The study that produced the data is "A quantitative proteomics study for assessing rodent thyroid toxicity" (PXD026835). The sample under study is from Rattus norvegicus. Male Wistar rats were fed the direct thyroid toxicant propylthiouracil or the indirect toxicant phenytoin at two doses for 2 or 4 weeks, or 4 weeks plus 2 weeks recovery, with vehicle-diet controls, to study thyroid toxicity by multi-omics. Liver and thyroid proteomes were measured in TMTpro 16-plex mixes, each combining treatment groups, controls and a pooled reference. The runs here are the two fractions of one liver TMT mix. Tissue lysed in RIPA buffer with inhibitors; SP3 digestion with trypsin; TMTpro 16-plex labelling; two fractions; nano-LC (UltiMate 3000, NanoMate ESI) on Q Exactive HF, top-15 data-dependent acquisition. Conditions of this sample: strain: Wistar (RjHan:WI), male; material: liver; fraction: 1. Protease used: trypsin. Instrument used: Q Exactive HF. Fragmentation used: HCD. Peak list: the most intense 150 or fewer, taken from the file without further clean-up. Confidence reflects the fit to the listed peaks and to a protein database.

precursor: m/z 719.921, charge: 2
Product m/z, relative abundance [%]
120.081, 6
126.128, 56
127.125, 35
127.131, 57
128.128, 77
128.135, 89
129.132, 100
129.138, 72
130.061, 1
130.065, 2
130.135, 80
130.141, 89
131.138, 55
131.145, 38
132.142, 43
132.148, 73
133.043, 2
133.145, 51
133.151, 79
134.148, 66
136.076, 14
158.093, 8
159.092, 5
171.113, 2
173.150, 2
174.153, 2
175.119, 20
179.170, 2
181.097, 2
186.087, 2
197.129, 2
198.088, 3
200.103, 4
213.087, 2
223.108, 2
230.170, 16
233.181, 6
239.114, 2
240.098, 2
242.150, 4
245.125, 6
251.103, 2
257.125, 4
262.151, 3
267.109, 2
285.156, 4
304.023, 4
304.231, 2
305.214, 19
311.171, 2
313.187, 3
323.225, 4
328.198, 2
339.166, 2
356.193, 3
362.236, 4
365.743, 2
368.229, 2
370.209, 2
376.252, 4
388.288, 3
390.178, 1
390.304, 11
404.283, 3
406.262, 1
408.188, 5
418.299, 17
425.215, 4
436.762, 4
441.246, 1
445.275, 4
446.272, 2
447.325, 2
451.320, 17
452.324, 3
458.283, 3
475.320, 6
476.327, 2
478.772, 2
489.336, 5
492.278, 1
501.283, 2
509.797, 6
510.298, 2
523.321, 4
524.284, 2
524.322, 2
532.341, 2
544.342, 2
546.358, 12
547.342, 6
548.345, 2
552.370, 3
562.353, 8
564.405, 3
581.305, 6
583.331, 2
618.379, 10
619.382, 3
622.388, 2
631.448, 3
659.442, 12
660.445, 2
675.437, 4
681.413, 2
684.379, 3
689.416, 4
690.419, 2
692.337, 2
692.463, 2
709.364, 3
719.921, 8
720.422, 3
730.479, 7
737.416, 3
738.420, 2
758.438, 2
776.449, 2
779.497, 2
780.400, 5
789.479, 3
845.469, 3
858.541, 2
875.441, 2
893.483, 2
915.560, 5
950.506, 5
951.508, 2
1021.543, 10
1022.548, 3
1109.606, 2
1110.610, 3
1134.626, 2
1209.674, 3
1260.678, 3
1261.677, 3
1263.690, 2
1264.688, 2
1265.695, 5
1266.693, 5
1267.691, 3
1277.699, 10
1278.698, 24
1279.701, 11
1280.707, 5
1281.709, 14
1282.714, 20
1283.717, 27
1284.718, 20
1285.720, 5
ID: [TMTpro]-LAGIAQGVYSR (confident)
Mods: a TMTpro tag on the N-terminus | Calculated monoisotopic mass: 1437.8265 Da | Explained intensity: 75% | Cleavages seen: 10 of 10 | From protein: Acyl-CoA dehydrogenase family member 11 (Acad11, B3DMA2) | Residues: 315-325 | Precursor neutral mass: 1437.827 Da
Ion assignments:
175.119 → y1
262.151 → y2
425.215 → y3
524.284 → y4
581.305 → y5
709.364 → y6
780.400 → y7
893.483 → y8
950.506 → y9
1021.543 → y10
418.299 → b1
489.336 → b2
546.358 → b3
659.442 → b4
730.479 → b5
858.541 → b6
915.560 → b7
158.093 → y1-NH3
245.125 → y2-NH3
408.188 → y3-NH3
692.337 → y6-NH3
390.304 → a1
631.448 → a4
719.921 → prec++
242.150 → internal AGI
257.125 → internal AQG
285.156 → internal QGV
313.187 → internal IAQ
356.193 → internal AQGV
370.209 → internal GIAQ
136.076 → imm Y
305.214 → cleaved tag
126.128 → reporter ion
127.125 → reporter ion
127.131 → reporter ion
128.128 → reporter ion
128.135 → reporter ion
129.132 → reporter ion
129.138 → reporter ion
130.135 → reporter ion
130.141 → reporter ion
131.138 → reporter ion
131.145 → reporter ion
132.142 → reporter ion
132.148 → reporter ion
133.145 → reporter ion
133.151 → reporter ion
134.148 → reporter ion
660.445 → b4 13C
720.422 → prec++ 13C
951.508 → y9 13C
1022.548 → y10 13C